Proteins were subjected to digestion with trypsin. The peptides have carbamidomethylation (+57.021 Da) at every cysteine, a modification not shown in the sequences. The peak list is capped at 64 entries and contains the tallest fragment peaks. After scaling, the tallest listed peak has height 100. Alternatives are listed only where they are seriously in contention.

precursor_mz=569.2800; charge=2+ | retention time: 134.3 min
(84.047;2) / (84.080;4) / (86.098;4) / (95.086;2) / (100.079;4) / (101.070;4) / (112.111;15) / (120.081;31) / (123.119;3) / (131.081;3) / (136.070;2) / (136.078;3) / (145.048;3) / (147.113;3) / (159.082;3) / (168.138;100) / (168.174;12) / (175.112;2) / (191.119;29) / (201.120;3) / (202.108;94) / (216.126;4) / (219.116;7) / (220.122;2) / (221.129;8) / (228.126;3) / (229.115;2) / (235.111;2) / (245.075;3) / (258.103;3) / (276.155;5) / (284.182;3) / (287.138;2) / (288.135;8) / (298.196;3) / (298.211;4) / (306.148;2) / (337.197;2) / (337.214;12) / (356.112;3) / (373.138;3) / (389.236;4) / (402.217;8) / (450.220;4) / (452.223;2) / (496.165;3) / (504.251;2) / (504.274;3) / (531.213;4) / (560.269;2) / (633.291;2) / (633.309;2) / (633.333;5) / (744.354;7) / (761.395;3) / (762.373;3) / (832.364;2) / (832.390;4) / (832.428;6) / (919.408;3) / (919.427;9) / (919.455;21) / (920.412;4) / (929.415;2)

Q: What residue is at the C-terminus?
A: The residue is lysine (K).

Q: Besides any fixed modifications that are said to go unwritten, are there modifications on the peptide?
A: No, none.

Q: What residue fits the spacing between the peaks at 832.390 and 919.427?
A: Between the peaks lies a gap of 87.037, matching serine (S), for which the residue mass is 87.032.

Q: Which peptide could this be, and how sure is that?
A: AFSAQEDLEK
Reliability: 99%

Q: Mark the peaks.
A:
m/z 84.05: E-H2O immonium
m/z 84.08: K-NH3 immonium
m/z 86.10: L/I immonium
m/z 101.07: Q immonium
m/z 120.08: F immonium
m/z 147.11: y1+
m/z 191.12: a2+
m/z 219.12: b2+
m/z 220.12: b2+ 13C
m/z 276.16: y2+
m/z 287.14: int(SAQ)
m/z 288.14: b3-H2O+
m/z 306.15: b3+
m/z 373.14: int(QED)
m/z 389.24: y3+
m/z 504.27: y4+
m/z 560.27: precursor-H2O++
m/z 633.31: y5+
m/z 744.35: y6-NH3+
m/z 761.40: y6+
m/z 832.39: y7+
m/z 919.43: y8+

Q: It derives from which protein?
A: FERM domain-containing protein (rdx.S, A0A974DJL7), residues 449 to 458 (not unique: other genes encoding it, 2).

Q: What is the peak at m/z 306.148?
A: The peak at m/z 306.148 belongs to b3+, i.e. the first 3 residues (AFS), charge 1+.

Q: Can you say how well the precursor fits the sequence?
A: A theoretical m/z of 569.2748 puts the error at +9.2 ppm.

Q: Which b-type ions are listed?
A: b2 and b3.